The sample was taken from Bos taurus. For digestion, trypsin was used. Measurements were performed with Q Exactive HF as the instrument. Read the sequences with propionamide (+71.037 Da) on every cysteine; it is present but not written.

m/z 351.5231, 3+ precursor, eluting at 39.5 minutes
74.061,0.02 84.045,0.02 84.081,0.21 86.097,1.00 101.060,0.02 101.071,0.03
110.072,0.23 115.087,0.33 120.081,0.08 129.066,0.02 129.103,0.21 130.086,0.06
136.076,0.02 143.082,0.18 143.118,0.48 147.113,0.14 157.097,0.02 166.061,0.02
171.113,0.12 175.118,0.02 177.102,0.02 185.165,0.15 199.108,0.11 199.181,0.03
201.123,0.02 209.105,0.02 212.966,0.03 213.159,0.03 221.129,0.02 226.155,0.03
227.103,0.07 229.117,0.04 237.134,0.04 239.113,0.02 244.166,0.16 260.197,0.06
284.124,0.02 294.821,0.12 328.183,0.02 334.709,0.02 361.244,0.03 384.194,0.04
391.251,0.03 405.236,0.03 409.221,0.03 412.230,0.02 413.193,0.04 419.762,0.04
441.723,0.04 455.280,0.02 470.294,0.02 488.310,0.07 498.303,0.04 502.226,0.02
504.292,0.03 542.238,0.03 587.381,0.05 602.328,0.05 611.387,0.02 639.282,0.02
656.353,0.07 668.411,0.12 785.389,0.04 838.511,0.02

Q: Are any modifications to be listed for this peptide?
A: Negative.

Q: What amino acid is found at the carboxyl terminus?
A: Lysine, K.

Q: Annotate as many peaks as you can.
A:
147.113: y(1) +K
74.061: y(1)²⁺
244.166: y(2) +P
656.353: y(6)
785.389: y(7) +E
441.723: y(8)²⁺ +P
294.821: y(8)³⁺
171.113: b(2) +GL
129.103: y(1)-H2O
130.086: y(1)-NH3
226.155: y(2)-H2O
384.194: y(7)-H2O²⁺
143.118: a(2)
199.108: int. PE-CO
209.105: int. AH
227.103: int. PE
284.124: int. PEG
413.193: int. GFAH
84.045: immonium E-H2O
84.081: immonium K-NH3
86.097: immonium L/I
110.072: immonium H
120.081: immonium F

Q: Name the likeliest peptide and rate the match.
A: GLPEGFAHPK
Estimated confidence: 99%
Apparently also in the isolation window: AAAGLGIHTIK/3 at m/z 351.21, with b(2) 143.082, y(2) 260.197, y(3) 361.244, y(4) 498.303, y(5) 611.387, y(6) 668.411, y(8) 838.511